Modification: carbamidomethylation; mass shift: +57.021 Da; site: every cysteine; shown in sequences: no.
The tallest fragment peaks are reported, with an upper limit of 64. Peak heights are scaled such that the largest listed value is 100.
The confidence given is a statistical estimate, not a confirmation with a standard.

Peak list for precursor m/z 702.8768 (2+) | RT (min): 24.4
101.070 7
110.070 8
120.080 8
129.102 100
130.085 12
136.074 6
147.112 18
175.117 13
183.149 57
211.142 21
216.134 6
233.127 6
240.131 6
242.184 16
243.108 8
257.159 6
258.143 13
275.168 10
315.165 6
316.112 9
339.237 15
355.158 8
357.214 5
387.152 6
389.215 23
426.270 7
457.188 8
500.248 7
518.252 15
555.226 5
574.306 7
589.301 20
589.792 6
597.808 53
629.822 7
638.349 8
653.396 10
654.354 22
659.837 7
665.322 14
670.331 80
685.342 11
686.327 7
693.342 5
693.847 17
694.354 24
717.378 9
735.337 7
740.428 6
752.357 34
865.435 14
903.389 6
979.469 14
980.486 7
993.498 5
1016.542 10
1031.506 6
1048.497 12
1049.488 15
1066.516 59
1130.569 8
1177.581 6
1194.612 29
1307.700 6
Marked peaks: immonium Q at 101.070, immonium F at 120.080, y1-H2O at 129.102, y1-NH3 at 130.085, y1 at 147.112, a2 at 183.149, b2 at 211.142, internal KS at 216.134, internal LK at 242.184, internal NQ at 243.108, y2-H2O at 257.159, y2-NH3 at 258.143, y2 at 275.168, internal SNL at 315.165, b3 at 339.237, y3 at 389.215, b4 at 426.270, y4-H2O at 500.248, y4 at 518.252, y10-NH3(2+) at 589.301, y10(2+) at 597.808, b11(2+) at 629.822, b6 at 653.396, y11(2+) at 654.354, y5 at 665.322, prec-NH3(2+) at 694.354, y6-NH3 at 735.337, b7 at 740.428, y6 at 752.357, y7 at 865.435, y8 at 979.469, b9 at 1016.542, y9-H2O at 1048.497, y9-NH3 at 1049.488, y9 at 1066.516, b10 at 1130.569, y10-NH3 at 1177.581, y10 at 1194.612, y11 at 1307.700
Candidate: PLKSNLSFENQK
Confidence: near certain
Mods: none; Molecular formula: C62H101N17O20; Mass error: -1.3 ppm; Intensity explained: 74%; Observed mass: 1403.739 Da; Order not shown by the fragments: none

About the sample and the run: Sample details: run type: standard. Which fragmentation method? HCD. Source: synthetic peptides.